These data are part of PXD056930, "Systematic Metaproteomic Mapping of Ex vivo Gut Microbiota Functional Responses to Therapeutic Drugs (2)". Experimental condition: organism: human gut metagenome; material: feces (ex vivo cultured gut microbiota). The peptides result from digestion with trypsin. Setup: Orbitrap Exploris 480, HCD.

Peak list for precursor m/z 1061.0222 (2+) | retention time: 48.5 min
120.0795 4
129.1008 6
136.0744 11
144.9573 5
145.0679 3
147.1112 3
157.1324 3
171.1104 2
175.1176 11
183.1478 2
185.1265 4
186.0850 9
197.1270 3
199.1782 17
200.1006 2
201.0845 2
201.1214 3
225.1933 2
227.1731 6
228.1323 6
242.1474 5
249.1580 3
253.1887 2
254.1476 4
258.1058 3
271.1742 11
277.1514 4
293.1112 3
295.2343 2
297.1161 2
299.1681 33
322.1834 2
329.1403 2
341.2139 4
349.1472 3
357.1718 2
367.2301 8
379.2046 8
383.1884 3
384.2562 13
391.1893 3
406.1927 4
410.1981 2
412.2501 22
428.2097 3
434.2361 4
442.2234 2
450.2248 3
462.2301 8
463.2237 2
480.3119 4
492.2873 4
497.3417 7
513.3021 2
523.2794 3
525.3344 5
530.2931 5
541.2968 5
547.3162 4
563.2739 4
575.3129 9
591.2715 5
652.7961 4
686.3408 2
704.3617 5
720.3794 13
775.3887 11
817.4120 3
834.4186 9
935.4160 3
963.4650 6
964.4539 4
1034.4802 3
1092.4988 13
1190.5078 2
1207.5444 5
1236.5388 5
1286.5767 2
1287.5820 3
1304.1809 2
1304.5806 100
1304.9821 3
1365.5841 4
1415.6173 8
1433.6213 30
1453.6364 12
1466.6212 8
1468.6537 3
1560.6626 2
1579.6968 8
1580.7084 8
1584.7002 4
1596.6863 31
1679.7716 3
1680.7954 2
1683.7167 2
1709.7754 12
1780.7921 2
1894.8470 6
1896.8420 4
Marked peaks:
  175.1176 y1 +R
  322.1834 y2 +F
  379.2046 y3 +G
  492.2873 y4 +L
  720.3794 y6 +PM
  834.4186 y7 +N
  963.4650 y8 +E
  1092.4988 y9 +E
  1207.5444 y10 +D
  1304.5806 y11 +P
  652.7961 y11²⁺
  1433.6213 y12 +E
  1596.6863 y13 +Y
  1709.7754 y14 +L
  1780.7921 y15 +A
  1894.8470 y17 +GG
  227.1731 b2 +LI
  341.2139 b4 +GG
  412.2501 b5 +A
  525.3344 b6 +L
  1287.5820 b12
  1190.5078 y10-NH3
  1286.5767 y11-H2O
  1415.6173 y12-H2O
  199.1782 a2
  384.2562 a5
  497.3417 a6
  157.1324 int. AL-CO
  171.1104 int. IG
  185.1265 int. AL
  186.0850 int. GGA
  228.1323 int. IGG
  242.1474 int. GAL
  249.1580 int. LY-CO
  277.1514 int. LY
  293.1112 int. YE
  299.1681 int. IGGA
  406.1927 int. LYE
  120.0795 immonium F
  136.0744 immonium Y
What it could be: {"LIGGALYEPDEENPMLGFR": "99%"}
Molecular formula: C95H145N23O30S
Bonds covered: 15 of 18
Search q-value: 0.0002
Stretches of unproven order: P14-M15